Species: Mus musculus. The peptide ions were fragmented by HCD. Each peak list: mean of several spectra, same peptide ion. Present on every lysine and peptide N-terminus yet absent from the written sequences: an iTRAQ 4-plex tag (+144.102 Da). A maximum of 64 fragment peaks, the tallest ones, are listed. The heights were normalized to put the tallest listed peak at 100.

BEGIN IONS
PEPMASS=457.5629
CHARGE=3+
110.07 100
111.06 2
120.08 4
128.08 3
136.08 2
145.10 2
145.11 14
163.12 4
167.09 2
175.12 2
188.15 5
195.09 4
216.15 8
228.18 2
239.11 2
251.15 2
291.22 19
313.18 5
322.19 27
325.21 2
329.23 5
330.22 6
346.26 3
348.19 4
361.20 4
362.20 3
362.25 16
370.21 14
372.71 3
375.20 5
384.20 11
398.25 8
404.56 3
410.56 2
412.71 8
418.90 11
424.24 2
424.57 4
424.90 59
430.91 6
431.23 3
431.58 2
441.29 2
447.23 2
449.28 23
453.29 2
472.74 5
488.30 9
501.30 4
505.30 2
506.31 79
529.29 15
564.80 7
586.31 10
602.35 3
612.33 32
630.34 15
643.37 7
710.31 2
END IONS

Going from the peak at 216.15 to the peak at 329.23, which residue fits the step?
The residue mass of leucine or isoleucine (L/I) is 113.08, which matches the gap of 113.08.

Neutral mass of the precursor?
1369.667 Da, from (m/z − 1.00728) × 3.

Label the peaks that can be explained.
y1 (291.22); y2 (362.25); y3 (449.28); y4 (506.31); y5 (643.37); y5++ (322.19); y6++ (372.71); b1 (216.15); b2 (329.23); y4-H2O (488.30); y5-H2O++ (313.18); y8-H3PO4++ (472.74); b3-H3PO4 (398.25); b4-H3PO4 (529.29); b5-H3PO4 (630.34); b5-H2O (710.31); b6-H3PO4++ (384.20); b7-H3PO4++ (412.71); a1 (188.15); prec-H3PO4+++ (424.90); HG-CO internal (167.09); HG internal (195.09); TH internal (239.11); imm H (110.07); intact tag (145.11)

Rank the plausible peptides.
ALS[Phospho]MTHGSAK
Confidence: near certain, 99%

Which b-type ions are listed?
b1 and b2.

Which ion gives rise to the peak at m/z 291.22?
That's y1 at m/z 291.22, in other words the last residue (K), charge 1+.